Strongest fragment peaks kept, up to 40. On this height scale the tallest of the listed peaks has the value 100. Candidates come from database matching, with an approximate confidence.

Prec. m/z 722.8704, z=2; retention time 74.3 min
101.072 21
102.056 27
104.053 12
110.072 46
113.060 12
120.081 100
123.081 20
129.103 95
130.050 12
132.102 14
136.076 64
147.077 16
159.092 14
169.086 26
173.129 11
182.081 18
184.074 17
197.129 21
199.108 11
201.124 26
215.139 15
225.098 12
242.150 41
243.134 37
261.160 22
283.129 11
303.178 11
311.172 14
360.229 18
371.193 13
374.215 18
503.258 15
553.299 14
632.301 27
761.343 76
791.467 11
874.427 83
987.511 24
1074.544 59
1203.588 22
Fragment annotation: 147.077 (y1) | 303.178 (y2) | 374.215 (y3) | 503.258 (y4) | 632.301 (y5) | 761.343 (y6) | 874.427 (y7) | 987.511 (y8) | 1074.544 (y9) | 1203.588 (y10) | 242.150 (b3) | 371.193 (b4) | 130.050 (y1-NH3) | 553.299 (b6-H2O) | 101.072 (a2) | 173.129 (int(SL-CO)) | 201.124 (int(SL)) | 215.139 (int(LE-CO)) | 243.134 (int(LE)) | 102.056 (immonium E)
Proposed peptide: GALESLIEEEARQ
Confidence: very strong
Matched intensity: 50%
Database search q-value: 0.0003
From protein: Progonadoliberin-1 (Gnrh1, P13562)
Residues: 75-87
Protein's organism: Mus musculus
Neutral mass: 1443.726 Da

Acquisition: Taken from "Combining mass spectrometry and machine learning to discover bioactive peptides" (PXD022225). The sample was sourced from Mus musculus. The sample: material: brain; strain: C57BL/KS; genotype: Lepr db/+; health: lean control; time: age 15 weeks. These peptides were analyzed without prior protease digestion. For these spectra the fragmentation method was HCD.